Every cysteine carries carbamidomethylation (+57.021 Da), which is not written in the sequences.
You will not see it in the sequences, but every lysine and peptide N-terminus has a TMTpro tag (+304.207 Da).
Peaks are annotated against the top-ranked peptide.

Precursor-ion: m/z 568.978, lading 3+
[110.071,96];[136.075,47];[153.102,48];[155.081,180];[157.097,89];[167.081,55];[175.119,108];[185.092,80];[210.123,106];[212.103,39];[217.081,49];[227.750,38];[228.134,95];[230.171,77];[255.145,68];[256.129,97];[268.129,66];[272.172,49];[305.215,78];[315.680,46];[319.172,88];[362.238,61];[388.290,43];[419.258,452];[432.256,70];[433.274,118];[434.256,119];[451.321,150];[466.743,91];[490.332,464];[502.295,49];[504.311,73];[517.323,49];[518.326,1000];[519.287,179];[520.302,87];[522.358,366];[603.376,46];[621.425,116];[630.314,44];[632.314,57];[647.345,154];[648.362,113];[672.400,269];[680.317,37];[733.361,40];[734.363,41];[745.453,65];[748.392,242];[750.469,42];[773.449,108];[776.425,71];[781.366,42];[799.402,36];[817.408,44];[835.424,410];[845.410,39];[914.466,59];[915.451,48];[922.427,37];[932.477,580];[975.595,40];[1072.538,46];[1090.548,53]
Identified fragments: y1+ +R 175.119, y3+ +GS 319.172, y4+ +L 432.256, y5+ +S 519.287, y6+ +Q 647.345, y7+ +T 748.392, y8+ +S 835.424, y9+ +P 932.477, y9++ 466.743, y11+ +GT 1090.548, b1+ +G 362.238, b2+ +G 419.258, b3+ +V 518.326, b5+ +PG 672.400, b6+ +T 773.449, y6-NH3+ 630.314, y8-H2O+ 817.408, y9-H2O+ 914.466, y9-NH3+ 915.451, y11-H2O+ 1072.538, a3+ 490.332, a6+ 745.453, internal PG 155.081, internal GV 157.097, internal PS-H2O 167.081, internal PS 185.092, internal PGT 256.129, intact tag 305.215
ID: GGVPGTPSTQSLGSR (99%)
Mods: only the fixed ones
Calculated mass: 1703.9127 Da
Share of listed intensity explained: 66%
Bond coverage: 13 of 14
Source protein: Protein Aster-A (GRAMD1A, Q96CP6)
Residues whose order the peaks leave open: G13-S14

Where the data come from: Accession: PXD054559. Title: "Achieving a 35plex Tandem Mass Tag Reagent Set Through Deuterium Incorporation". The sample is from Homo sapiens. The sample: material: cells. Proteolysis: trypsin. The technique used to fragment the peptides was HCD.